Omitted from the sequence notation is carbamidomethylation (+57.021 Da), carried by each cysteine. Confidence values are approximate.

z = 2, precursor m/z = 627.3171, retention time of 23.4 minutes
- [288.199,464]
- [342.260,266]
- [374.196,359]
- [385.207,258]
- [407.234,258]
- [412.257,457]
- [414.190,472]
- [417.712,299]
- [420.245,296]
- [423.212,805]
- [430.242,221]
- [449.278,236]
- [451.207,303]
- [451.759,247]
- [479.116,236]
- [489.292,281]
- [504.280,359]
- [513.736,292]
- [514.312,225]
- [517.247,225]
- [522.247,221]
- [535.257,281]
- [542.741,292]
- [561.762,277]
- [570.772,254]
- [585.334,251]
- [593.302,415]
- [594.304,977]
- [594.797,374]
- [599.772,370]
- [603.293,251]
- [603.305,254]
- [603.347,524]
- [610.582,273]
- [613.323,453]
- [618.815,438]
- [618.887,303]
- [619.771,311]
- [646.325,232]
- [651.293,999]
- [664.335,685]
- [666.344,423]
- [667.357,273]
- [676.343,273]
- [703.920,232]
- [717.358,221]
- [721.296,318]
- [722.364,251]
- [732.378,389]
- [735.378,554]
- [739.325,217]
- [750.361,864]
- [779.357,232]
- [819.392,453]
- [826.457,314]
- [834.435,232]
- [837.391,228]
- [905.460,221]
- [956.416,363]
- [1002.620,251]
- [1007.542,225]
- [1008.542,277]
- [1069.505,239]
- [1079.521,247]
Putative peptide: LALEAEVSELR with an aluminium ion in place of three protons (+23.958 Da); the site is not settled (0.90)
Source protein: Myosin-14 (MYH14, Q7Z406)
Position in protein: 1244-1254
Organism: Homo sapiens
Observed mass: 1252.620 Da
Marked peaks: y2 288.199, b4 451.207, y4 504.280, b5 522.247, y9(2+) 535.257, y10-H2O(2+) 561.762, y10(2+) 570.772, y5-H2O 585.334, y5 603.347, p-NH3(2+) 618.815, b6 651.293, a7 722.364, y6 732.378, b7 750.361, b8-H2O 819.392, b8 837.391, y8 956.416, y9 1069.505, b10 1079.521

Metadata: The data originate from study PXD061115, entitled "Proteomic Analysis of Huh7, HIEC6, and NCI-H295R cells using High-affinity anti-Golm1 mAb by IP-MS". The sample derives from Homo sapiens. Conditions of this sample: strain: NCI-H295R; treatment: control IgG pull-down; extract: immunoprecipitation. Proteins were proteolysed with trypsin. Data acquired on Bruker Daltonics timsTOF series.